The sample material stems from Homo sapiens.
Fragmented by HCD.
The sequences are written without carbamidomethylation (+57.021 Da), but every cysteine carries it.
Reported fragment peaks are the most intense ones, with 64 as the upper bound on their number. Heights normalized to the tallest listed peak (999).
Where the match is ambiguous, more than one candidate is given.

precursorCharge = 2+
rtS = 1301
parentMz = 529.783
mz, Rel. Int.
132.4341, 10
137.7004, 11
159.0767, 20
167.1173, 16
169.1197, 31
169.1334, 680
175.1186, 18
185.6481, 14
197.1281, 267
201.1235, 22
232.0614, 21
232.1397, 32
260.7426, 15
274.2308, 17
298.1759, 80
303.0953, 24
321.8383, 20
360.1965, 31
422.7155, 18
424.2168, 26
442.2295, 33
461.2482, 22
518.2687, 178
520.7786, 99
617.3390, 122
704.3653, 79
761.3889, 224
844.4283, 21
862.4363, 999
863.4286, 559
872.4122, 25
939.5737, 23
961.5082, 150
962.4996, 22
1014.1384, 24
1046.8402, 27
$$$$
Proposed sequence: PVTGSVGTQGR, 0.99
Mods: none; Chemical formula: C43H75N15O16; Protein match: Protein Wnt-7a (WNT7A, O00755); Residues: 282-292; Observed mass: 1057.551 Da; Order taken from the database: none
Assigned peaks:
159.0767: TG internal
169.1334: a2
175.1186: y1
197.1281: b2
201.1235: VT internal
232.1397: y2
298.1759: b3
360.1965: y3
422.7155: y9-H2O²⁺
424.2168: b5-H2O
442.2295: b5
461.2482: y4
518.2687: y5
520.7786: precursor-H2O²⁺
617.3390: y6
704.3653: y7
761.3889: y8
844.4283: y9-H2O
862.4363: y9
961.5082: y10